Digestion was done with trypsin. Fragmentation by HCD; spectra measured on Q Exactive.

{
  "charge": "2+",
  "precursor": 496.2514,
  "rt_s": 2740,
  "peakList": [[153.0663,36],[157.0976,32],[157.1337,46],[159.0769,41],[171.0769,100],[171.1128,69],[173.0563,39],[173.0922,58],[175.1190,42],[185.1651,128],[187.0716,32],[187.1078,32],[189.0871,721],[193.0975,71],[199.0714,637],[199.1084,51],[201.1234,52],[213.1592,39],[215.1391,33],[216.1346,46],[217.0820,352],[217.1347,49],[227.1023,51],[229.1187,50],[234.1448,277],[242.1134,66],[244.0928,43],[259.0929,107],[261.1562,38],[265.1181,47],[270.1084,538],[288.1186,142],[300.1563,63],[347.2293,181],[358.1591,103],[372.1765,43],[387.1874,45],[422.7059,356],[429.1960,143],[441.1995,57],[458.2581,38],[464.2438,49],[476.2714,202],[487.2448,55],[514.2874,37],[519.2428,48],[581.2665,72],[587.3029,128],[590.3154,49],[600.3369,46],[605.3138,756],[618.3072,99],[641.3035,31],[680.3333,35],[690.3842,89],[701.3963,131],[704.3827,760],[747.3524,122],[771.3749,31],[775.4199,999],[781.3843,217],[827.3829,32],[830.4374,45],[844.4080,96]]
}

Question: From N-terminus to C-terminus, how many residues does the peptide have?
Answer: A total of 9 residues.

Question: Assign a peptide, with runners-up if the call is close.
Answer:
* DTAVEELSK (0.99)

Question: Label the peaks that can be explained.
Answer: int AV = 171.1128, int TA = 173.0922, a2 = 189.0871, b2-H2O = 199.0714, int LS = 201.1234, y2-H2O = 216.1346, b2 = 217.0820, int VE = 229.1187, y2 = 234.1448, int EE = 259.0929, b3-H2O = 270.1084, b3 = 288.1186, int AVE = 300.1563, y3 = 347.2293, int VEE = 358.1591, int EEL = 372.1765, b4 = 387.1874, int AVEE = 429.1960, y4-H2O = 458.2581, y4 = 476.2714, precursor-H2O++ = 487.2448, y5-H2O = 587.3029, y5 = 605.3138, y6 = 704.3827, y7 = 775.4199, b8-H2O = 827.3829

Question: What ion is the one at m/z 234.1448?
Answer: At m/z 234.1448: y2, corresponding to the last 2 residues (SK), charge 1+.

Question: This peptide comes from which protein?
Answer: Probable aspartate/prephenate aminotransferase (aspC, O67781), residues 305 to 313.

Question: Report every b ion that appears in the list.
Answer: b2, b3 and b4.

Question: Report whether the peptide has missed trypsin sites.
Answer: Missed cleavages: none.